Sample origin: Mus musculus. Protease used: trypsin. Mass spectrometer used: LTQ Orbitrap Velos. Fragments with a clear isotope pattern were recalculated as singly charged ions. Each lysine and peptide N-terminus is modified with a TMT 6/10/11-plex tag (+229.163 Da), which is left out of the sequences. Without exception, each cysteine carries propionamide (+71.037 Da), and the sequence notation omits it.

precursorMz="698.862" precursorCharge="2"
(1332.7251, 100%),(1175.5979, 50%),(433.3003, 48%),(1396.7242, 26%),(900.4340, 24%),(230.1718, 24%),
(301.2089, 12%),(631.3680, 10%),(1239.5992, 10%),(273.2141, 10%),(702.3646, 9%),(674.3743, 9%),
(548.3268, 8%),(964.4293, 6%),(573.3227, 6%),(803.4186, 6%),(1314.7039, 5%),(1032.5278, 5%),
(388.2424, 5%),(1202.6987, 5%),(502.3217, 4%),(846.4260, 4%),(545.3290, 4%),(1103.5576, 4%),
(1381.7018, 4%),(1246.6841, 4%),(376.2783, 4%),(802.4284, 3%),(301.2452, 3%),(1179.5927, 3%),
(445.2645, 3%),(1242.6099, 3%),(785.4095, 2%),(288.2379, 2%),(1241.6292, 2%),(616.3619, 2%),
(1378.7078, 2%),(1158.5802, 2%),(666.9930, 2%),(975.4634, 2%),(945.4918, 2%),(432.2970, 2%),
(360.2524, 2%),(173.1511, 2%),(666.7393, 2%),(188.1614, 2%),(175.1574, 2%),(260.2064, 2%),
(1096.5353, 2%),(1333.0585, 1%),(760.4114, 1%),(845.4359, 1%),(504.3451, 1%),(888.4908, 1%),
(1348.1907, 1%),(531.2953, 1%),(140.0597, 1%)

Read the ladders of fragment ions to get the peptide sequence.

The precursor's neutral mass is 1395.709 Da, given m/z 698.862 and charge 2+.

Reading from the C-terminal end, the y series starts at water plus a proton (19.018):
y1 376.2783: +357.2605 = K(+229.16)
y2 433.3003: +57.0220 = G
y3 548.3268: +115.0265 = a mass that would fit D
MH+ exceeds the last y ion by 848.39, corresponding to residues not identified by this step

For the b series, read from the N-terminus and start from a proton (1.007):
b1 301.2089: +300.2016 = A with the terminal +229.16
b2 388.2424: +87.0335 = S
b3 445.2645: +57.0221 = G
b4 573.3227: +128.0582 = Q
b5 702.3646: +129.0419 = E
b7 964.4293: +262.0647 = tentatively D + M(+15.99), or M + M, order unknown
Subtract the last b ion from the whole peptide (MH+, less water): 414.28 = tentatively G + K(+229.16), order unknown

Between the cleavages of b 702.3646 and y 548.3268, by the precursor mass: 147.03 = M(+15.99)

These steps get as far as ASGQEM(+15.99)<gap 115.0265>GK, leaving the gaps open.

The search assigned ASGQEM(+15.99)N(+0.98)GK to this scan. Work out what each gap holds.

The gap of 115.0265 is N(+0.98), calculated 115.027.
Calculated mass 1395.707 Da; observed 1395.709 Da.

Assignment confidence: high
Explained peaks:
ion	m/z
whole tag	230.1718
a1	273.2141
b1	301.2089
y1	376.2783
b2	388.2424
y2	433.3003
b3	445.2645
y3-NH3	531.2953
a4	545.3290
y3	548.3268
b4	573.3227
y4-CH4SO	631.3680
a5	674.3743
b5	702.3646
y5-CH4SO	760.4114
b6-CH4SO	785.4095
b7-CH4SO	900.4340
y7-CH4SO	945.4918
b7	964.4293
y8-CH4SO	1032.5278
prec	1396.7242